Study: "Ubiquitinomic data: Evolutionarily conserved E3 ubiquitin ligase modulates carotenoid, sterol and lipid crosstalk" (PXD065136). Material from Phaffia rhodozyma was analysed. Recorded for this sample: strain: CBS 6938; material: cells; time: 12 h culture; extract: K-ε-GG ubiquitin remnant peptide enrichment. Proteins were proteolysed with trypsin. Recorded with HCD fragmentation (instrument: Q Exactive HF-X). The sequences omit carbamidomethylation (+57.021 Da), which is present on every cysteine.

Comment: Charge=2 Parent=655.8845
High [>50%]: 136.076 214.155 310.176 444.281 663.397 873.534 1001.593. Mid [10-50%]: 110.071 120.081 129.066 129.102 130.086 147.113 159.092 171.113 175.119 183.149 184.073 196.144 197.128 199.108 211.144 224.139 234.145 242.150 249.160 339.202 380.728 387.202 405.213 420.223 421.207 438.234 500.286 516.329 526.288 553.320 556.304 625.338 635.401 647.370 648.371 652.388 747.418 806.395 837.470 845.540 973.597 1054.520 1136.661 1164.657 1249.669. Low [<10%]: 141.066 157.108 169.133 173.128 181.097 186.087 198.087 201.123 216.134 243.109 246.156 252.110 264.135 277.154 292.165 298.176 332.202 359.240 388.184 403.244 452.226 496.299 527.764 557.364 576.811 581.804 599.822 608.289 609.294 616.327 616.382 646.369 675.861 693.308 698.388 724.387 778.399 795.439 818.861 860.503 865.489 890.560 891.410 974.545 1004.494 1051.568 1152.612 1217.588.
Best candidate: RFVLFPIQYK (secure)
PTMs: none
Chemical formula: C66H99N15O13
Monoisotopic mass: 1309.7547 Da
Error: -0.2 ppm
Intensity explained: 48%
Backbone bonds with an ion: 7 of 9
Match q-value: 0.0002
Observed mass: 1309.754 Da
Order taken from the database: R1-V3
Ion assignments:
mz,ion
147.113,y1
310.176,y2
438.234,y3
648.371,y5
795.439,y6
403.244,b3
516.329,b4
663.397,b5
332.202,b5^2+
380.728,b6^2+
873.534,b7
1001.593,b8
1164.657,b9
129.102,y1-H2O
130.086,y1-NH3
292.165,y2-H2O
420.223,y3-H2O
421.207,y3-NH3
646.369,b5-NH3
635.401,a5
845.540,a7
973.597,a8
1136.661,a9
647.370,precursor-NH3^2+
339.202,internal-PIQ
405.213,internal-IQY
120.081,imm. F
136.076,imm. Y
Further peaks fit a co-eluting peptide: GGAGSGGGSCYGCGQVGHLAR [z=3] - y1 175.119, b3 186.087, b4 243.109, y2 246.156, y3 359.240, y4 496.299, y5 553.320, y6 652.388, y8 837.470, y10 1054.520, y11 1217.588